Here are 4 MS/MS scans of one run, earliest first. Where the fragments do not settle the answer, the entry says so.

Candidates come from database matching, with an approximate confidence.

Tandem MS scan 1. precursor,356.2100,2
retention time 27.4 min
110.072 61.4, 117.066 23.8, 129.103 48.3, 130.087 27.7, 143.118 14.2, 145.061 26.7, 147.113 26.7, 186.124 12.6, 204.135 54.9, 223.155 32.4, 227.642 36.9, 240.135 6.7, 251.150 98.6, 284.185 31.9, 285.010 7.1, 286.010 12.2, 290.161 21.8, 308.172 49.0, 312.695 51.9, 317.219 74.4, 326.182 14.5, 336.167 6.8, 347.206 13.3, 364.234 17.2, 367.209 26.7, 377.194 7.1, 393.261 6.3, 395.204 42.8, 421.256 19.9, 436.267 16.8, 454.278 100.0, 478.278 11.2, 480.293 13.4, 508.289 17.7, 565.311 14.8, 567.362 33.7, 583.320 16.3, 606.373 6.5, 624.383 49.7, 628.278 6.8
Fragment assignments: 147.113 y1 | 204.135 y2 | 317.219 y3 | 454.278 y4 | 227.642 y4 2+ | 567.362 y5 | 284.185 y5 2+ | 624.383 y6 | 312.695 y6 2+ | 145.061 b2 | 395.204 b4 | 508.289 b5 | 565.311 b6 | 129.103 y1-H2O | 130.087 y1-NH3 | 186.124 y2-H2O | 436.267 y4-H2O | 240.135 b3-H2O | 377.194 b4-H2O | 117.066 a2 | 367.209 a4 | 480.293 a5 | 347.206 precursor-H2O 2+ | 223.155 internal-LH-CO | 251.150 internal-LH | 308.172 internal-GLH | 364.234 internal-LHL | 421.256 internal-GLHL | 110.072 immonium H
Assignment: SGLHLGK (prob. 99%)

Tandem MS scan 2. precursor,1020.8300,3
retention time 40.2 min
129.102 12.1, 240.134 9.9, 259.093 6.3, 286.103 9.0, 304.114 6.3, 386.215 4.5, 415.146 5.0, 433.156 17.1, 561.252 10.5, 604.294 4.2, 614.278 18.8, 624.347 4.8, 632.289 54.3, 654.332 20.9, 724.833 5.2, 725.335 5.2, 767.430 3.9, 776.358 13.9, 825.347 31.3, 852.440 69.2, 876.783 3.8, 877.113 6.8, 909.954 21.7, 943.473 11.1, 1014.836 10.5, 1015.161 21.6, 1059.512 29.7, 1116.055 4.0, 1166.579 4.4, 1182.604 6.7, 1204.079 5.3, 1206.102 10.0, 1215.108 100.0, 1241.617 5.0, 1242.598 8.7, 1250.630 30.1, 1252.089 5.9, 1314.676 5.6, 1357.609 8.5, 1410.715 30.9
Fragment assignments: 386.215 y4 | 654.332 y7 | 1182.604 y12 | 1410.715 y14 | 852.440 y16 2+ | 909.954 y17 2+ | 1059.512 y20 2+ | 1116.055 y21 2+ | 1166.579 y22 2+ | 1215.108 y23 2+ | 1250.630 y24 2+ | 1314.676 y25 2+ | 304.114 b3 | 433.156 b4 | 561.252 b5 | 632.289 b6 | 943.473 b9 | 1242.598 b12 | 1357.609 b13 | 1204.079 b22 2+ | 1206.102 y23-H2O 2+ | 1241.617 y24-H2O 2+ | 286.103 b3-H2O | 415.146 b4-H2O | 614.278 b6-H2O | 604.294 a6 | 1014.836 precursor-H2O 3+ | 1015.161 precursor-NH3 3+ | 259.093 internal-EE
Assignment: SSEEKAPTLPSDN(deam)HRVEGTAWLPGNPGGR (prob. 99%)

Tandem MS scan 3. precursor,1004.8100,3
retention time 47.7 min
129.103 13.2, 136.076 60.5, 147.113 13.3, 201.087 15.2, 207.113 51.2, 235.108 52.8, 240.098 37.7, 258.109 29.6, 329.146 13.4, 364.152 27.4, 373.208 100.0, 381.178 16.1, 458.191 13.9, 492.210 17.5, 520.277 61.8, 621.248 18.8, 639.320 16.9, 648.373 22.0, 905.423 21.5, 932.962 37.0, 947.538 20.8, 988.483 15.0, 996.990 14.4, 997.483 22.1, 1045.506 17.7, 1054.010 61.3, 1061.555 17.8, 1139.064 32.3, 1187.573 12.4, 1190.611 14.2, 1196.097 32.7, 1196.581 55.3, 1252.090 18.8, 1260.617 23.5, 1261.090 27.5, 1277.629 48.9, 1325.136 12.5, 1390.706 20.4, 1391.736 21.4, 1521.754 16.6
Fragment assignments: 147.113 y1 | 373.208 y3 | 520.277 y4 | 648.373 y5 | 947.538 y8 | 1061.555 y9 | 1190.611 y10 | 1277.629 y11 | 639.320 y11 2+ | 1390.706 y12 | 1521.754 y13 | 932.962 y17 2+ | 996.990 y18 2+ | 1054.010 y19 2+ | 1139.064 y21 2+ | 1196.581 y22 2+ | 1261.090 y23 2+ | 1325.136 y24 2+ | 235.108 b2 | 364.152 b3 | 492.210 b4 | 621.248 b5 | 129.103 y1-H2O | 1260.617 y11-NH3 | 988.483 y18-NH3 2+ | 1045.506 y19-NH3 2+ | 1187.573 y22-H2O 2+ | 1252.090 y23-H2O 2+ | 207.113 a2 | 201.087 internal-AE | 240.098 internal-EQ-H2O | 258.109 internal-EQ | 329.146 internal-AEQ | 458.191 internal-AEQE | 136.076 immonium Y | 997.483 y18 2+ isotope
Assignment: YAEQEN(deam)GINQGSAQMLSENGELKFPEK (prob. 45%); else YAEQENGINQGSAQMLSENGELKFPEK with an M+1 precursor (prob. 40%)

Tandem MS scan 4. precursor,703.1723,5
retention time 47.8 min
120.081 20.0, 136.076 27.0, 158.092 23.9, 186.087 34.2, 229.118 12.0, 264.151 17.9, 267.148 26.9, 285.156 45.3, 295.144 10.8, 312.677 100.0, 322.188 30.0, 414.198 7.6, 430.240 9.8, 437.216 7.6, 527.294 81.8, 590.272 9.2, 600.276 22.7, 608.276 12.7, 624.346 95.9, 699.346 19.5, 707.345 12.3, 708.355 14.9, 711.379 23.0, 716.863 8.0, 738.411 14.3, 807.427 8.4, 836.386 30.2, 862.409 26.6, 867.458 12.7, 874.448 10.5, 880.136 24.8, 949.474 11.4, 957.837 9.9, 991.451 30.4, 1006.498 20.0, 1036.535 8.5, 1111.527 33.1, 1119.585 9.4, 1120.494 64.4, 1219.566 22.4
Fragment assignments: 430.240 y4 | 527.294 y5 | 264.151 y5 2+ | 624.346 y6 | 312.677 y6 2+ | 711.379 y7 | 874.448 y8 | 608.276 b7 | 707.345 b8 | 836.386 b9 | 949.474 b10 | 1006.498 b11 | 1119.585 b12 | 716.863 b15 2+ | 880.136 b27 3+ | 158.092 y1-NH3 | 590.272 b7-H2O | 708.355 b15-NH3 2+ | 186.087 internal-QG | 229.118 internal-VE | 414.198 internal-PAGTS | 136.076 immonium Y
Assignment: HGPAGTSVELGLQQGIGLHKALSTGLDYSPPSAPR (prob. 90%)

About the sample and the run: The sample is from Homo sapiens. The proteins were cleaved with trypsin. Fragmentation = HCD.